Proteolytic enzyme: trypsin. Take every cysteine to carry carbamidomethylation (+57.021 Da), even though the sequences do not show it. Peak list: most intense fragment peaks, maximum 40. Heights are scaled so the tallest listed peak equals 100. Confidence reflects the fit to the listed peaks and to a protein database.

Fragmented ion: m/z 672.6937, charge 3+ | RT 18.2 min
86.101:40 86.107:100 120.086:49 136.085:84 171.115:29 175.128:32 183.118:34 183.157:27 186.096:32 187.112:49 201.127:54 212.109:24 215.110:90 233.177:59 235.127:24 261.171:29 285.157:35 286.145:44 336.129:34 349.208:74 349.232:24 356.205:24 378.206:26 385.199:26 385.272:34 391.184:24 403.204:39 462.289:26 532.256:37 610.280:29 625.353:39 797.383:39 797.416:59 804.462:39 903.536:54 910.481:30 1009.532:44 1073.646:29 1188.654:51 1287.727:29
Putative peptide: LFEYGINAVVLGDYLTTK (0.90)
Calculated mass: 2015.0615 Da | Error: -1.1 ppm | Explained intensity: 18% | Backbone bonds with an ion: 7 of 17 | From protein: Biotin synthase (bioB, O25956) | Protein positions: 242-259 | Neutral mass: 2015.059 Da
Fragment assignments:
mz,ion
349.208,y3
462.289,y4
610.280,b5
625.353,y5
797.416,y7
910.481,y8
1009.532,y9